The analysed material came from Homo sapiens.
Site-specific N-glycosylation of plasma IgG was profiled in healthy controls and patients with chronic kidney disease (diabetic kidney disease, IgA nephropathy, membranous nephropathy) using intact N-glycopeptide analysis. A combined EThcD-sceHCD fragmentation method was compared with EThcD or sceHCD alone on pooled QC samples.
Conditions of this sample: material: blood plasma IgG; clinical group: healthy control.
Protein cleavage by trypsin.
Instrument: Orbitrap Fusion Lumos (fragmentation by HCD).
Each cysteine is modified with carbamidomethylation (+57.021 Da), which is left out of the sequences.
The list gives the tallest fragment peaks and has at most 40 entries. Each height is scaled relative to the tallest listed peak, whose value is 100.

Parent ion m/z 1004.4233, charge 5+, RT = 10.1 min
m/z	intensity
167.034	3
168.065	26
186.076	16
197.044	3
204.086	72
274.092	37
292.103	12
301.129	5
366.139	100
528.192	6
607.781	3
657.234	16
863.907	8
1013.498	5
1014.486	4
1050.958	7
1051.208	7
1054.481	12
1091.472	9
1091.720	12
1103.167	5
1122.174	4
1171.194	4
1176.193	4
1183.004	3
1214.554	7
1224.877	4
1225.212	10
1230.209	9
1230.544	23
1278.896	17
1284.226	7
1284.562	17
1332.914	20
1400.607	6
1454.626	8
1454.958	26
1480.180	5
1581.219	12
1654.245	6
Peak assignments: no assignments
Possible identities: none found
Precursor neutral mass: 5017.080 Da